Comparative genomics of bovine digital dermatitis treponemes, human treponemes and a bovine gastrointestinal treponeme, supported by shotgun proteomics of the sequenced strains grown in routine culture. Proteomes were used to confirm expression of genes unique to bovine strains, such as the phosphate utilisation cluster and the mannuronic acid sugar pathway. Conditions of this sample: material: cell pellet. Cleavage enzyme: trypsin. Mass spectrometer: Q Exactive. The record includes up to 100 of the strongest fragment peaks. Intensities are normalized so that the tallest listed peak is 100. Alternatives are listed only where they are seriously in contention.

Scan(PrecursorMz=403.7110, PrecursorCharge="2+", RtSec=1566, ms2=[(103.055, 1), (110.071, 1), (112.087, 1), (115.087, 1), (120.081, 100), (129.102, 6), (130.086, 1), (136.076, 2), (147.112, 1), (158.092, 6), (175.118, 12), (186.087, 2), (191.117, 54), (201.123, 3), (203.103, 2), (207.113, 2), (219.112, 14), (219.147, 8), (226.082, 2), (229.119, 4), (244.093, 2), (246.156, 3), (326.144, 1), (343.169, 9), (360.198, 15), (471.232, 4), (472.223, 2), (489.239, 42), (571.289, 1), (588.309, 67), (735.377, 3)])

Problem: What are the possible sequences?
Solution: AFVENAR
Chance of being right: 99%

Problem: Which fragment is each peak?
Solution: 112.087 -> immonium R-NH3, 120.081 -> immonium F, 158.092 -> y_1-NH3, 175.118 -> y_1, 186.087 -> int NA, 191.117 -> a_2, 201.123 -> int VE-CO, 219.112 -> b_2, 226.082 -> int EN-H2O, 229.119 -> int VE, 244.093 -> int EN, 246.156 -> y_2, 343.169 -> y_3-NH3, 360.198 -> y_3, 471.232 -> y_4-H2O, 489.239 -> y_4, 588.309 -> y_5, 735.377 -> y_6

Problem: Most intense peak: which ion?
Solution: m/z 120.081 = immonium F; the immonium ion of phenylalanine.